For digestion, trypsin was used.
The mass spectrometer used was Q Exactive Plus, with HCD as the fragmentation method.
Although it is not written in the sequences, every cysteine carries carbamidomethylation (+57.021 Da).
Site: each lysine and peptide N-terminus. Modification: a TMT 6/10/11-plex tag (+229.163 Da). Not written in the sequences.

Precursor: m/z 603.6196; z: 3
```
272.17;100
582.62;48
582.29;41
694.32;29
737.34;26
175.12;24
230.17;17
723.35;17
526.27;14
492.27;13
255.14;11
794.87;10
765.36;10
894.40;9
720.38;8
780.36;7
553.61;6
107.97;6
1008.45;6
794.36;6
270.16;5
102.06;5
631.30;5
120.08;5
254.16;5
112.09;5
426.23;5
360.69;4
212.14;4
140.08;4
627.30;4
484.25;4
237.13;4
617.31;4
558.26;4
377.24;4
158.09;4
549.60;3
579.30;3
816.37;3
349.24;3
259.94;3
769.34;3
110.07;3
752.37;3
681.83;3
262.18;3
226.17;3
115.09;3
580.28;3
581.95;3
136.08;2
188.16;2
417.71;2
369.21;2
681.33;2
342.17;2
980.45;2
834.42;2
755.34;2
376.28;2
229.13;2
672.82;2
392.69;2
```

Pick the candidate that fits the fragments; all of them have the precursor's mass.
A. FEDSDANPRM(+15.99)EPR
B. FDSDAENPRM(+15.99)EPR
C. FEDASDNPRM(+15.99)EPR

B. Number of matched b and y ions: 7 for A, 12 for B and 7 for C.

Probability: 0.99
Matched peaks:
* 102.06 = Imm-E
* 112.09 = Imm-R-NH3
* 120.08 = Imm-F
* 158.09 = y_1-NH3+
* 175.12 = y_1+
* 230.17 = whole tag
* 254.16 = y_2-H2O+
* 255.14 = y_2-NH3+
* 272.17 = y_2+
* 349.24 = a_1+
* 377.24 = b_1+
* 392.69 = y_6-NH3++
* 484.25 = y_4-CH4SO+
* 492.27 = b_2+
* 526.27 = y_9-CH4SO++
* 558.26 = y_9++
* 579.30 = b_3+
* 582.29 = p-CH4SO+++
* 582.62 = p-CH4SO+++ 13C
* 631.30 = b_9++
* 694.32 = b_4+
* 765.36 = b_5+
* 769.34 = b_11++
* 894.40 = b_6+
* 980.45 = a_7+
* 1008.45 = b_7+